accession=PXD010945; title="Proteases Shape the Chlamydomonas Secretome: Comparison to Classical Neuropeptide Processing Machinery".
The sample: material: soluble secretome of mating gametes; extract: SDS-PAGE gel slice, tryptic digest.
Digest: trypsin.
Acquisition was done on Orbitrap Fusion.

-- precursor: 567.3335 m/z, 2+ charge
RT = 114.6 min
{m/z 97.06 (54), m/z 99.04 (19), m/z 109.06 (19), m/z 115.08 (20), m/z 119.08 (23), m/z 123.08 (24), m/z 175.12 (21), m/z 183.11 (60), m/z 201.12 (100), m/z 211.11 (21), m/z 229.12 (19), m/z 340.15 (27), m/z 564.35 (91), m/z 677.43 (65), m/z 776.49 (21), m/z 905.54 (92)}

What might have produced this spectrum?
EVEVIYLLR
Match probability: 0.99
Other possibilities: none in contention

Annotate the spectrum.
175.12 -> y_1; 201.12 -> a_2; 211.11 -> b_2-H2O; 229.12 -> b_2; 340.15 -> b_3-H2O; 564.35 -> y_4; 677.43 -> y_5; 776.49 -> y_6; 905.54 -> y_7

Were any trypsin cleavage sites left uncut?
Missed sites: 0.

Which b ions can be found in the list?
b2.

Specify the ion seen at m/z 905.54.
m/z 905.54 = y_7; the last 7 residues (EVIYLLR), charge 1+.